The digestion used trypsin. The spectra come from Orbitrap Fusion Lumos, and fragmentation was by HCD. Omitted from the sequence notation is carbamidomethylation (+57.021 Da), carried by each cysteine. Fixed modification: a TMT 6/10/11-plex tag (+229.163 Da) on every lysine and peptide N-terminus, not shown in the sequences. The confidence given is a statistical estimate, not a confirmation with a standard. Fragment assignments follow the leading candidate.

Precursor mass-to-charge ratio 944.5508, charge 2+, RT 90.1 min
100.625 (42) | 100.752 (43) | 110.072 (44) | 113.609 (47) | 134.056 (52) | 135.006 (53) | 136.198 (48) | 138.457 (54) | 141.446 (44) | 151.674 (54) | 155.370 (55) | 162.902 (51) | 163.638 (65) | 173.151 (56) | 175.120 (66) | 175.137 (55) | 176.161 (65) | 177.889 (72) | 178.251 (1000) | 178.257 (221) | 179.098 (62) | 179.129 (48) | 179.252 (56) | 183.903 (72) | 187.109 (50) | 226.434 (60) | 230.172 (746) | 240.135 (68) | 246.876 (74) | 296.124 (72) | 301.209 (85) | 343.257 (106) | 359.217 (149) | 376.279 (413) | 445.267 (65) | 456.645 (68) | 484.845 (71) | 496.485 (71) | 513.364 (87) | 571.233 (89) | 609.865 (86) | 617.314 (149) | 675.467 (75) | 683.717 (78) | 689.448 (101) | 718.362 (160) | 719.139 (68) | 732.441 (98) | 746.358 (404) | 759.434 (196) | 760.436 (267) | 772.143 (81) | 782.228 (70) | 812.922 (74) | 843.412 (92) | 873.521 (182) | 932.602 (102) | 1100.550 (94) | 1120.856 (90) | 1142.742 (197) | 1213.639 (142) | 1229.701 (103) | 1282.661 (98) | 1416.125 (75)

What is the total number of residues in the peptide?
14 residues long.

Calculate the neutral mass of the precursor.
1887.087 Da, which is the difference m/z − 1.00728 multiplied by 2.

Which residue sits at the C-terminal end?
Lysine, K.

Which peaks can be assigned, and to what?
{"376.279": "y1 +K", "675.467": "y4 +SIV", "932.602": "y7 +GSI", "1142.742": "y9 +PI", "359.217": "b1 +E", "617.314": "b4 +NGS", "746.358": "b5 +E", "843.412": "b6 +P", "1100.550": "b9 +IGS", "1213.639": "b10 +I", "1282.661": "b11-18", "445.267": "a2", "718.362": "a5", "230.172": "tag ion"}

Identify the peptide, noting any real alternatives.
ENGSEPIGSISIVK, 99%